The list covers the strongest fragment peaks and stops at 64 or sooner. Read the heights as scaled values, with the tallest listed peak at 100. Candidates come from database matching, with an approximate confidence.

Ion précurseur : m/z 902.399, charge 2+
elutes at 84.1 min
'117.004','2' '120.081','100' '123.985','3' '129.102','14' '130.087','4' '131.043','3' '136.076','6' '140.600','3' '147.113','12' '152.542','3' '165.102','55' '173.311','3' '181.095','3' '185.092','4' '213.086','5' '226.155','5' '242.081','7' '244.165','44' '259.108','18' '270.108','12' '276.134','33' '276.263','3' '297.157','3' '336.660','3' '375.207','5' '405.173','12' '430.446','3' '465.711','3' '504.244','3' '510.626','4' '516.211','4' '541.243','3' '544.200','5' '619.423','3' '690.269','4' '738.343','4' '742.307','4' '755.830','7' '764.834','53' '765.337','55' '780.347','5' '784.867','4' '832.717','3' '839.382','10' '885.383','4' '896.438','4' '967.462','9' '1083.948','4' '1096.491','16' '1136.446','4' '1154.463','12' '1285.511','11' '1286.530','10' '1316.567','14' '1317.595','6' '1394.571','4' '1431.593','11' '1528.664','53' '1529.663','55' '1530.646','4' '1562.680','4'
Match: FQPDGYEQTYAEMPK (prob. 0.99)
PTMs: none; Formula: C81H114N18O27S; Theoretical neutral mass: 1802.7822 Da; Protein: Inosine triphosphate pyrophosphatase (ITPA, Q9BY32); Residues: 155-169; Organism: Homo sapiens; Measured neutral mass: 1802.783 Da; Order taken from the database: F1-Q2, G5-Y6, Y10-A11
Annotated peaks: F immonium at 120.081, y1-H2O at 129.102, y1-NH3 at 130.087, Y immonium at 136.076, y1 at 147.113, PD-CO internal at 185.092, PD internal at 213.086, y2-H2O at 226.155, y2 at 244.165, b2-NH3 at 259.108, PDG internal at 270.108, b2 at 276.134, y3 at 375.207, y4 at 504.244, PDGYEQ internal at 690.269, y6 at 738.343, y13-H2O²⁺ at 755.830, y13²⁺ at 764.834, y13²⁺ isotope at 765.337, y7 at 839.382, y8 at 967.462, y9 at 1096.491, y11 at 1316.567, y12 at 1431.593, y13 at 1528.664, y13 isotope at 1529.663

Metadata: Material from Homo sapiens was analysed. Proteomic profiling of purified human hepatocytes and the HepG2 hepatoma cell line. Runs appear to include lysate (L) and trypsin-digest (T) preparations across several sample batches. Precursor fragmentation: HCD.